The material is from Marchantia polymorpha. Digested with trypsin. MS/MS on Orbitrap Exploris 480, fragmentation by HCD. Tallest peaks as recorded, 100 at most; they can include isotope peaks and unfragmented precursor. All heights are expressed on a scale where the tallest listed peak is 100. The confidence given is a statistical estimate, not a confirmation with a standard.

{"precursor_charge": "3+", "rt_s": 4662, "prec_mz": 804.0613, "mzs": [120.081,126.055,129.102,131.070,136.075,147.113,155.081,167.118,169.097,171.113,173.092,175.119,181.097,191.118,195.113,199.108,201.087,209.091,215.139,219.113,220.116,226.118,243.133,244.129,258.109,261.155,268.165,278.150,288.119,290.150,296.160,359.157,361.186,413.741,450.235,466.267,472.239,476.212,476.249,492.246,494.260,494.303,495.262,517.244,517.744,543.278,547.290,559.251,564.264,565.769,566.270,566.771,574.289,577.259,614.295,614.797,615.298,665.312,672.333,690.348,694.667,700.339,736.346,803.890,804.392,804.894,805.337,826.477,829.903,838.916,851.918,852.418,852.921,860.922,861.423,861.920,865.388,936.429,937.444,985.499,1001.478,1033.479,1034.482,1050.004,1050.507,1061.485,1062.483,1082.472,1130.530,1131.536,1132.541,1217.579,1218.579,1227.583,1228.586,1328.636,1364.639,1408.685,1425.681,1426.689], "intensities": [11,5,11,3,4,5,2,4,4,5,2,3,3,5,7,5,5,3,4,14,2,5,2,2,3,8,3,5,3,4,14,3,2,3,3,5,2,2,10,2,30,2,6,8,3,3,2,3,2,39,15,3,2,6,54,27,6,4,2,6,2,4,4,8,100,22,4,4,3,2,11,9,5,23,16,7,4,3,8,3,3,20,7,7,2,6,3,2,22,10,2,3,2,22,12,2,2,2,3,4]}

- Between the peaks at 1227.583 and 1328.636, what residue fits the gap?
  The gap amounts to 101.053; the matching residue is threonine (T) at residue mass 101.048.

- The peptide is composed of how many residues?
  Length: 24 residues.

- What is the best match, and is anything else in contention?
  FAITDAAPPTPTPPPAEATSSENK, 99%

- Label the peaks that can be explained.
  imm(F)	120.081
y1-H2O	129.102
y1	147.113
internal AT-H2O	155.081
internal PP-CO	167.118
internal AP	169.097
internal PT-CO	171.113
internal AT	173.092
internal PT-H2O	181.097
a2	191.118
internal PP	195.113
internal PT	199.108
internal AE	201.087
internal IT	215.139
b2	219.113
b2 13C	220.116
y2-NH3	244.129
internal DAA	258.109
y2	261.155
internal PPT-H2O	278.150
internal TDA	288.119
internal PPT	296.160
internal TDAA	359.157
internal PPPAE	492.246
internal PPTPT	494.260
internal PPTPT 13C	495.262
y10(2+)	517.244
y10(2+) 13C	517.744
y5	564.264
y11(2+)	565.769
y11(2+) 13C	566.270
y11(2+) 13C2	566.771
y12(2+)	614.295
y12(2+) 13C	614.797
y12(2+) 13C2	615.298
y6	665.312
b7-H2O	672.333
b7	690.348
y7	736.346
y17-H2O(2+)	851.918
y17-H2O(2+) 13C	852.418
y17-H2O(2+) 13C2	852.921
y17(2+)	860.922
y17(2+) 13C	861.423
y17(2+) 13C2	861.920
y8	865.388
y9	936.429
b10	985.499
y10	1033.479
y10 13C	1034.482
y11	1130.530
y11 13C	1131.536
y11 13C2	1132.541
y12	1227.583
y12 13C	1228.586
y13	1328.636
y14	1425.681
y14 13C	1426.689

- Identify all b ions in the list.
  b2, b7 and b10.

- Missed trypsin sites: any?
  No missed cleavages.

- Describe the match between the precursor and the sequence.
  Using the theoretical m/z of 804.0639, one obtains an error of -3.3 ppm.

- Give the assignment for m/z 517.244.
  The annotation at m/z 517.244 is y10(2+), which stands for the last 10 residues (PAEATSSENK), charge 2+.